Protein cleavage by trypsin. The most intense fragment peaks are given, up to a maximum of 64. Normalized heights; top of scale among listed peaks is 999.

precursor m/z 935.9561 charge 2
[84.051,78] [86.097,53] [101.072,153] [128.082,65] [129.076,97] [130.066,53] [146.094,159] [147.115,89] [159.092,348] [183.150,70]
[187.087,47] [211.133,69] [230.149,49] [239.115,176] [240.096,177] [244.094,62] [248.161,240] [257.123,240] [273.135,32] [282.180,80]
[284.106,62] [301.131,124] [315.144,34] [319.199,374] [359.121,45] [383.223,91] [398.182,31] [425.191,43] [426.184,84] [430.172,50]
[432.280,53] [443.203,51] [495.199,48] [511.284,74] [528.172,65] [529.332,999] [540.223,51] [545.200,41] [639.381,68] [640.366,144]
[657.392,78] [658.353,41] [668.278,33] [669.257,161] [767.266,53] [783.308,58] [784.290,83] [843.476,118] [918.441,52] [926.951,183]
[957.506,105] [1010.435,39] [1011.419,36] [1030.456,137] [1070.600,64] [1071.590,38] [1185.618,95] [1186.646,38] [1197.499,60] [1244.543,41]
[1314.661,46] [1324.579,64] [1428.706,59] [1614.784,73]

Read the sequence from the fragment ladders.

The precursor at m/z 935.9561 with charge 2+ has a neutral mass of 1869.898 Da.

y series | from C-terminus | start H2O + H+ (19.018):
y1 147.115: +128.097 = K
y2 248.161: +101.046 = T
y3 319.199: +71.038 = A
y4 432.280: +113.081 = L/I
y5 529.332: +97.052 = P
y6 657.392: +128.060 = Q
y7 843.476: +186.084 = W
y8 957.506: +114.030 = N
y9 1070.600: +113.094 = L/I
y10 1185.618: +115.018 = D
y11 1314.661: +129.043 = E
y12 1428.706: +114.045 = N
y13 1614.784: +186.078 = W
From the final y ion to the full peptide (MH+): 256.12 = possibly Q + Q

Series: b; read from: N-terminus; start: a proton (1.007):
b2 257.123: +256.116 = possibly Q + Q
b3 443.203: +186.080 = W

These singly charged ions give only part of the sequence: <256.116>WNEDLNWQPLATK. Mass does not tell L from I, so L stands for either.

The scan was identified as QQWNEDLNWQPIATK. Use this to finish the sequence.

256.116 = QQ (calculated 256.117)
The peptide's calculated mass is 1869.901 Da.

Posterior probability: 0.99
Peaks accounted for: 86.097 Imm-L/I; 101.072 a1; 147.115 y1; 159.092 Imm-W; 230.149 y2-18; 239.115 b2-18; 240.096 b2-17; 244.094 internal-NE; 248.161 y2; 257.123 b2; 273.135 internal-WN-28; 282.180 internal-PIA; 301.131 internal-WN; 315.144 internal-QW; 319.199 y3; 359.121 internal-NED; 383.223 internal-PIAT; 425.191 b3-18; 426.184 b3-17; 430.172 internal-WNE; 432.280 y4; 443.203 b3; 529.332 y5; 540.223 b4-17; 545.200 internal-WNED; 639.381 y6-18; 640.366 y6-17; 657.392 y6; 668.278 b5-18; 669.257 b5-17; 783.308 b6-18; 784.290 b6-17; 843.476 y7; 926.951 precursor-18(2+); 957.506 y8; 1010.435 b8-18; 1011.419 b8-17; 1070.600 y9; 1071.590 y9 iso1; 1185.618 y10; 1197.499 b9-17; 1314.661 y11; 1324.579 b10-18; 1428.706 y12; 1614.784 y13